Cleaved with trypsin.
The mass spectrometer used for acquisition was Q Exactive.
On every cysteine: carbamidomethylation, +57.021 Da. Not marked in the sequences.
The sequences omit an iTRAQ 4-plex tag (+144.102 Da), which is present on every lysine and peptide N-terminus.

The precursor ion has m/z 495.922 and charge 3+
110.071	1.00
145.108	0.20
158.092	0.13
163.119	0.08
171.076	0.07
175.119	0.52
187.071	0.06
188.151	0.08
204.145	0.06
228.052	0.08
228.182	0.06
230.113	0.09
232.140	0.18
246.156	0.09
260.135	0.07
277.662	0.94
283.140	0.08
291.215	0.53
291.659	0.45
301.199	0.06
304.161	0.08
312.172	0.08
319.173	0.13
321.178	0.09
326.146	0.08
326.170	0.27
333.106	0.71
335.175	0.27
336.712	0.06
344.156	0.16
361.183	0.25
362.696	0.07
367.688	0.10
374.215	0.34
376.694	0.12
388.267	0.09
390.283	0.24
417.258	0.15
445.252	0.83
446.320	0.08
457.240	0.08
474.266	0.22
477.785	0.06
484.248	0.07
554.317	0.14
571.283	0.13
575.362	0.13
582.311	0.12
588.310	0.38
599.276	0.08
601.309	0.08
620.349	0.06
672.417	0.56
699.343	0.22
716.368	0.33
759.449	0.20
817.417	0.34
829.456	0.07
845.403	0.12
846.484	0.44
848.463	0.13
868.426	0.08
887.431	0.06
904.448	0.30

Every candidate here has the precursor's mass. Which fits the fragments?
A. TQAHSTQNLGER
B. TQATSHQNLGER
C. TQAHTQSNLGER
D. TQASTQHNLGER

(A)
How many b and y ions match? 14 for A, 9 for B, 11 for C and 8 for D.

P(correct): 0.99
Matched peaks: imm(H) (110.071), cleaved tag (145.108), y(1)-NH3 (158.092), y(1) (175.119), GE internal (187.071), TQ internal (230.113), b(1) (246.156), b(4)(2+) (291.659), y(2) (304.161), HST internal (326.146), b(5)-H2O(2+) (326.170), b(5)(2+) (335.175), y(3)-NH3 (344.156), y(3) (361.183), b(2) (374.215), b(6)-H2O(2+) (376.694), a(3) (417.258), b(3) (445.252), y(4)-NH3 (457.240), y(4) (474.266), a(4) (554.317), y(5)-NH3 (571.283), b(4) (582.311), y(5) (588.310), y(6)-NH3 (699.343), y(6) (716.368), y(7) (817.417), y(8) (904.448)